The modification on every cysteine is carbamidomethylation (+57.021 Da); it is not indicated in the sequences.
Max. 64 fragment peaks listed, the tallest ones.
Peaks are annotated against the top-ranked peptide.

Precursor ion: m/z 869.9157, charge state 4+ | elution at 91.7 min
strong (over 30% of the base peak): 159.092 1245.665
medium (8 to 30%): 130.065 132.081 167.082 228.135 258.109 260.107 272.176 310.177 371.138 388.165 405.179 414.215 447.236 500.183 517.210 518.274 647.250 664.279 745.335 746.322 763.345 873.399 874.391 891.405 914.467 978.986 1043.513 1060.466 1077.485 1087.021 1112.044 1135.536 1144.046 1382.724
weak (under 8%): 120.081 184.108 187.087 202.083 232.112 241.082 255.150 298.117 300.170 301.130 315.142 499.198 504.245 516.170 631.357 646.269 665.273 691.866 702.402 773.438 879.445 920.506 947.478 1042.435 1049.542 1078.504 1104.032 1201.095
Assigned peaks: 120.081 -> immonium F | 159.092 -> immonium W | 202.083 -> internal-NS | 228.135 -> internal-VQ | 232.112 -> a2 | 258.109 -> internal-QE | 260.107 -> b2 | 272.176 -> internal-WL-CO | 300.170 -> internal-WL | 301.130 -> internal-HY | 310.177 -> y2 | 371.138 -> b3-NH3 | 388.165 -> b3 | 405.179 -> internal-QEF | 414.215 -> internal-VQW | 447.236 -> y3 | 499.198 -> b4-H2O | 500.183 -> b4-NH3 | 504.245 -> internal-QEFV | 517.210 -> b4 | 518.274 -> y4 | 631.357 -> y5 | 646.269 -> b5-H2O | 647.250 -> b5-NH3 | 664.279 -> b5 | 691.866 -> y12^2 | 702.402 -> y6 | 745.335 -> b6-H2O | 746.322 -> b6-NH3 | 763.345 -> b6 | 773.438 -> y7 | 873.399 -> b7-H2O | 891.405 -> b7 | 914.467 -> y16^2 | 920.506 -> y8 | 978.986 -> y17^2 | 1043.513 -> y18^2 | 1049.542 -> y9 | 1060.466 -> b8-NH3 | 1077.485 -> b8 | 1078.504 -> y19-NH3^2 | 1087.021 -> y19^2 | 1112.044 -> y20-CH4SO^2 | 1135.536 -> y20-NH3^2 | 1144.046 -> y20^2 | 1245.665 -> y11 | 1382.724 -> y12
Best match: QMQEFVQWLNSEEAM(+15.99)NLHPVEFAALAHYK - confident
Mods: oxidation on M15; Formula: C157H230N40O46S2; Monoisotopic mass: 3475.6329 Da; Backbone bonds with an ion: 22 of 28; Organism: Homo sapiens; Order not fixed by the main ion series: Q1-M2, A14-L17, P19-V20, Y28-K29

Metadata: Material from Homo sapiens was analysed. Conditions of this sample: method: LC-MS/MS Q Exactive. The sample was digested using trypsin. The data were collected using HCD fragmentation.